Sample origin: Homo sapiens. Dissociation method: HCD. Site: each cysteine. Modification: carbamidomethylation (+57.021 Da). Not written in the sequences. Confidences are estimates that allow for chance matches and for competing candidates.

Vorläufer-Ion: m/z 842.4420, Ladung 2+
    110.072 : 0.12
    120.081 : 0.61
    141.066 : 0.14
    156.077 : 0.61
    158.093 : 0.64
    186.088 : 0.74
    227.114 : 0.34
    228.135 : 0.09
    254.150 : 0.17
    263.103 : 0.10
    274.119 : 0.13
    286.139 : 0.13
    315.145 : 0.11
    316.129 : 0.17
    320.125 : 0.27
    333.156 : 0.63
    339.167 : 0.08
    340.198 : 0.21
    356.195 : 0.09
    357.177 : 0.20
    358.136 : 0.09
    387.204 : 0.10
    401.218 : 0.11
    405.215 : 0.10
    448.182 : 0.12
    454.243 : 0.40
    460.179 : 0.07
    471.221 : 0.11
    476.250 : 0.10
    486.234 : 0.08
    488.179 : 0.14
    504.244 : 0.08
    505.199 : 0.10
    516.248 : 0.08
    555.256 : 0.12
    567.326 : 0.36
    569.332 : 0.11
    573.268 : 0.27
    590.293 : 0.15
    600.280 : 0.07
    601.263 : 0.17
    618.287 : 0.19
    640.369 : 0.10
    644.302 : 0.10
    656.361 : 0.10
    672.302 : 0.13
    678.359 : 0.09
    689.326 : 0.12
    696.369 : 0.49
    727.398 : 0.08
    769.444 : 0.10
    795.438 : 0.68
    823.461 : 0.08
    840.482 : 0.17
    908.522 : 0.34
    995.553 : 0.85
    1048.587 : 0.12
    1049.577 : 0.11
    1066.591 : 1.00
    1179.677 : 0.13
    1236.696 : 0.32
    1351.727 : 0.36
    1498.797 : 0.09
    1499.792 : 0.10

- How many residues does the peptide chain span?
  The peptide is 16 residues long.

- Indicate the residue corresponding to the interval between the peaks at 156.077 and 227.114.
  The peaks are 71.037 apart, matching alanine (A) with residue mass 71.037.

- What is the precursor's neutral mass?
  Using (m/z − 1.00728) × 2, the mass is 1682.869 Da.

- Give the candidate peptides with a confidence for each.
  NAFDGLASLVELNLAH
Certainty: 99%

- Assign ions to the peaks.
  imm. H: 110.072
imm. F: 120.081
y_1: 156.077
a_2: 158.093
b_2: 186.088
y_2: 227.114
int(LN): 228.135
int(FD): 263.103
int(DGL): 286.139
b_3-H2O: 315.145
b_3-NH3: 316.129
int(FDG): 320.125
b_3: 333.156
int(ELN-H2O): 339.167
y_3: 340.198
int(ELN): 357.177
b_4: 448.182
y_4: 454.243
b_5-NH3: 488.179
y_5: 567.326
a_6: 590.293
b_6-H2O: 600.280
b_6-NH3: 601.263
b_6: 618.287
b_7-NH3: 672.302
y_6-H2O: 678.359
b_7: 689.326
y_6: 696.369
y_7: 795.438
y_8: 908.522
y_9: 995.553
y_10-H2O: 1048.587
y_10: 1066.591
y_11: 1179.677
y_12: 1236.696
y_13: 1351.727
y_14: 1498.797
y_14 M+1: 1499.792